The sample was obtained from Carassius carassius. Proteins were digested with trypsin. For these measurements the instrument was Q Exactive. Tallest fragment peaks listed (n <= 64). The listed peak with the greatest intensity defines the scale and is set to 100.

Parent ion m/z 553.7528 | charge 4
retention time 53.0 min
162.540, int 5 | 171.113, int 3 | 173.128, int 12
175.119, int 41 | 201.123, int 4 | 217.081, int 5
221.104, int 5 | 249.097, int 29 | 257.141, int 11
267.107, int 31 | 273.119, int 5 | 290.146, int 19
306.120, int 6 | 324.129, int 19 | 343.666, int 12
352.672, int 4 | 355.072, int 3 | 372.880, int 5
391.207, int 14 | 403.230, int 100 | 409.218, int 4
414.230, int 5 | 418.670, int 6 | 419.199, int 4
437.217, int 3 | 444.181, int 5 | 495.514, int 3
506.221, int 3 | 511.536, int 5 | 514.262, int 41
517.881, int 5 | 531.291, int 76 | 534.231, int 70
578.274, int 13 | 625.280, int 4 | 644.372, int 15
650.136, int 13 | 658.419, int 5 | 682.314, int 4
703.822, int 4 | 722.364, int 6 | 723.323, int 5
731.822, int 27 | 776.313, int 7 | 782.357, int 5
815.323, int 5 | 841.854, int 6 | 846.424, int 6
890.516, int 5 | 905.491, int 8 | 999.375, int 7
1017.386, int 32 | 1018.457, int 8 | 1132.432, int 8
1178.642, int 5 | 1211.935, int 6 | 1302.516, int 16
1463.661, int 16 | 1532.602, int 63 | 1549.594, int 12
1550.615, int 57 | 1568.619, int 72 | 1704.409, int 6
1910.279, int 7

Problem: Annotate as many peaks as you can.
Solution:
175.119 y1 +R
290.146 y2 +D
403.230 y3 +L
531.291 y4 +Q
644.372 y5 +L
846.424 y7 +SD
578.274 y10++ +HGD
731.822 y13++ +GSY
782.357 y14++ +T
267.107 b2 +EH
324.129 b3 +G
437.217 b4 +I
1568.619 b15
273.119 y2-NH3
514.262 y4-NH3
257.141 y4-H2O++
723.323 y13-NH3++
249.097 b2-H2O
306.120 b3-H2O
419.199 b4-H2O
534.231 b5-H2O
1550.615 b15-H2O
409.218 a4
171.113 int. GI
506.221 int. PTGSY

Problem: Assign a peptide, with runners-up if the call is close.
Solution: EHGIDPTGSYHGDSDLQLDR [firm, 99%]

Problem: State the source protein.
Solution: Tubulin beta chain (LOC113045123, A0A6P6JP85, Carassius auratus), residues 27 to 46 (shared; other genes: 1).

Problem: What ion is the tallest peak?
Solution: The peak at m/z 403.230 is assigned to y3, which represents the last 3 residues (LDR), charge 1+.